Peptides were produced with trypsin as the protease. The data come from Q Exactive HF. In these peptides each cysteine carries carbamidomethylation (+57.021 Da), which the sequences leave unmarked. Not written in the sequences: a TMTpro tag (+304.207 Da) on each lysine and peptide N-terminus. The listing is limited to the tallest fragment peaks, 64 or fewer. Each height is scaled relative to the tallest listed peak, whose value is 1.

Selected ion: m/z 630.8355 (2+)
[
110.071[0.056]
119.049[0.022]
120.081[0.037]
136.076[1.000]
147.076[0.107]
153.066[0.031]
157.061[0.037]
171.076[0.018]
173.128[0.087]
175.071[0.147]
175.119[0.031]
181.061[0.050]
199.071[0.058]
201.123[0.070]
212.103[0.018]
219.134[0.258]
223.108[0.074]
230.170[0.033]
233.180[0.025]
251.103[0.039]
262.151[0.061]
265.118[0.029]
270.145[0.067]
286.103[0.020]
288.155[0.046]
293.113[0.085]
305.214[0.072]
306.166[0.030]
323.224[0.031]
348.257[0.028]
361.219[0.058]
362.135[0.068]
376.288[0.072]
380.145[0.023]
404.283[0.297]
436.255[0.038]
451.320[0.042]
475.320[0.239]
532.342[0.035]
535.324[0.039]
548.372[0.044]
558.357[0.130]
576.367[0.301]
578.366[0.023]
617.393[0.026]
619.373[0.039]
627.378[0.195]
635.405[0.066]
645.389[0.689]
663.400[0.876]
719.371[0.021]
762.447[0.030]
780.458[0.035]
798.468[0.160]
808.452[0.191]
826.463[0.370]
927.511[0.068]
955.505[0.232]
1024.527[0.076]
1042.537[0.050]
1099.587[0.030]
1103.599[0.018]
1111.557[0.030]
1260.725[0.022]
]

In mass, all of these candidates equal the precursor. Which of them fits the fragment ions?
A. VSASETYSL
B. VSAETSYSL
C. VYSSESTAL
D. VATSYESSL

D, VATSYESSL. b and y ions matched in the spectrum: 3 for A, 3 for B, 1 for C and 9 for D.

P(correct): 99%
Explained peaks: [(219.134, "y2"), (306.166, "y3"), (404.283, "b1"), (475.320, "b2"), (576.367, "b3"), (663.400, "b4"), (826.463, "b5"), (955.505, "b6"), (1042.537, "b7"), (201.123, "y2-H2O"), (288.155, "y3-H2O"), (558.357, "b3-H2O"), (645.389, "b4-H2O"), (808.452, "b5-H2O"), (1024.527, "b7-H2O"), (1111.557, "b8-H2O"), (376.288, "a1"), (548.372, "a3"), (635.405, "a4"), (798.468, "a5"), (927.511, "a6"), (147.076, "SS-CO internal"), (157.061, "SS-H2O internal"), (175.071, "SS internal"), (223.108, "SY-CO internal"), (251.103, "SY internal"), (265.118, "YE-CO internal"), (293.113, "YE internal"), (362.135, "SYE-H2O internal"), (380.145, "SYE internal"), (136.076, "Y immonium"), (305.214, "whole tag")]